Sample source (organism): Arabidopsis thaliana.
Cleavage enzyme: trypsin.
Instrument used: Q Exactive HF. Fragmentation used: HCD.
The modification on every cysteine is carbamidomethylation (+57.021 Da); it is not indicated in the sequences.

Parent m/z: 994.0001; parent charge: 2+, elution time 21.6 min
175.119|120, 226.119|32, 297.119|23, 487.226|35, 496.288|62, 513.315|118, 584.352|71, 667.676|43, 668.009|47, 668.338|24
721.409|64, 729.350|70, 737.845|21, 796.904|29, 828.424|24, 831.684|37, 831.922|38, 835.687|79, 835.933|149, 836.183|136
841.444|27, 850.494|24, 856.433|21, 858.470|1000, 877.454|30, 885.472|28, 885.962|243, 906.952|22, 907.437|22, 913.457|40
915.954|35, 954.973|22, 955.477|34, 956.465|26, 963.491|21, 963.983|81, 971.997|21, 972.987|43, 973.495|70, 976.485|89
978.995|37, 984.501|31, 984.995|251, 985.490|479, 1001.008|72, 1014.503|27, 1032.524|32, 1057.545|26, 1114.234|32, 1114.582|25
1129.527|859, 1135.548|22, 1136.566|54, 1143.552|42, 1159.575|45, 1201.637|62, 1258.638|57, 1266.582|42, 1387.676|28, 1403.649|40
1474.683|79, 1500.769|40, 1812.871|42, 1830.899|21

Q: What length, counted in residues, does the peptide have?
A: It has 17 residues.

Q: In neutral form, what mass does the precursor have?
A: Applying (m/z − 1.00728) × 2 yields 1985.986 Da.

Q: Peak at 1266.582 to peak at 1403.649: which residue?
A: The observed gap, 137.067, agrees with the residue mass of histidine (H), 137.059.

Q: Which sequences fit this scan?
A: {"SEGGRIEVWDHHAPQLR": "99%"}

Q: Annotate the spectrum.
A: [(175.119, "y(1)"), (226.119, "int(PQ)"), (487.226, "b(5)"), (496.288, "y(4)-NH3"), (513.315, "y(4)"), (584.352, "y(5)"), (721.409, "y(6)"), (729.350, "b(7)"), (737.845, "b(13)++"), (828.424, "b(8)"), (841.444, "y(7)-NH3"), (858.470, "y(7)"), (877.454, "y(15)-NH3++"), (885.962, "y(15)++"), (906.952, "b(16)++"), (955.477, "y(8)-H2O"), (956.465, "y(8)-NH3"), (973.495, "y(8)"), (984.995, "parent-H2O++"), (985.490, "parent-NH3++"), (1014.503, "b(9)"), (1129.527, "b(10)"), (1159.575, "y(9)"), (1258.638, "y(10)"), (1266.582, "b(11)"), (1387.676, "y(11)"), (1403.649, "b(12)"), (1474.683, "b(13)"), (1500.769, "y(12)"), (1812.871, "b(16)")]

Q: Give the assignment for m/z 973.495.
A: The annotation at m/z 973.495 is y(8), which stands for the last 8 residues (DHHAPQLR), charge 1+.

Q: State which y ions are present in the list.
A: y1, y4, y5, y6, y7, y8, y9, y10, y11, y12 and y15.

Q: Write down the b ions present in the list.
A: b5, b7, b8, b9, b10, b11, b12, b13 and b16.

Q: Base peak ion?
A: m/z 858.470 is due to y(7), that is, the last 7 residues (HHAPQLR), charge 1+.